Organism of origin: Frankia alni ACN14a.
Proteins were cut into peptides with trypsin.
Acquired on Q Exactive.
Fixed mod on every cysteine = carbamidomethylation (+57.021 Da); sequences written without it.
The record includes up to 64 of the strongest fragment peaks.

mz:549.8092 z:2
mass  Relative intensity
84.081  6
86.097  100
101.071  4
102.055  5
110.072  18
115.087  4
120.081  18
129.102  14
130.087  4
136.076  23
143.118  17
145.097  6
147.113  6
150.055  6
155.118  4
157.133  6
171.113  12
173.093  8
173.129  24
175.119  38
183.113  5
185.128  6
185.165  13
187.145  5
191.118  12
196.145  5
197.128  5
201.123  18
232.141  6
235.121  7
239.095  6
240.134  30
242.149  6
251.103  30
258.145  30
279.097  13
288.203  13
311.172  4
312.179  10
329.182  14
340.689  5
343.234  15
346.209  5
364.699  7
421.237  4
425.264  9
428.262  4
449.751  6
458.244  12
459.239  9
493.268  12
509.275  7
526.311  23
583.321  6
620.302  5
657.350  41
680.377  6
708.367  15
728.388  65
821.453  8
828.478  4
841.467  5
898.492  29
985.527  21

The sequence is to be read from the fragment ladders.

The precursor sits at m/z 549.8092 with charge 2+, so the neutral mass is 1097.604 Da.

Series: y; read from: C-terminus; start: water plus a proton (19.018):
y1 175.119: +156.101 = R
y2 312.179: +137.060 = H
y3 425.264: +113.085 = L/I
y4 526.311: +101.047 = T
y5 657.350: +131.039 = M
y6 728.388: +71.038 = A
y7 841.467: +113.079 = L/I
y8 898.492: +57.025 = G
y9 985.527: +87.035 = S
Remainder from the last y ion to MH+: 113.08 = L/I

Stepping through the b ions from the N-terminus, beginning from a proton (1.007):
b2 201.123: +200.116 = tentatively L/I + S, or T + V, order unknown
b3 258.145: +57.022 = G

We match the spectrum to LSGLAMTLHR, calculated mass 1097.602 Da. The masses do not tell L from I, so that choice is not read from the ladders.

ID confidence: 0.99
Matched peaks:
Imm-L/I	86.10
Imm-H	110.07
int. GL-CO	143.12
int. LA-CO	157.13
int. GL	171.11
a2	173.13
y1	175.12
b2-H2O	183.11
int. LA	185.13
b2	201.12
b3-H2O	240.13
int. GLA	242.15
b3	258.15
y2	312.18
y5(2+)	329.18
y6(2+)	364.70
y7(2+)	421.24
y3	425.26
y8(2+)	449.75
y9(2+)	493.27
y4	526.31
y5	657.35
y6	728.39
y7	841.47
y8	898.49
y9	985.53
Likely interfering peptide: DYLAQYGAAK [z=2] - y1 147.11, b2 279.10, y4 346.21, y5 509.28, y7 708.37, y8 821.45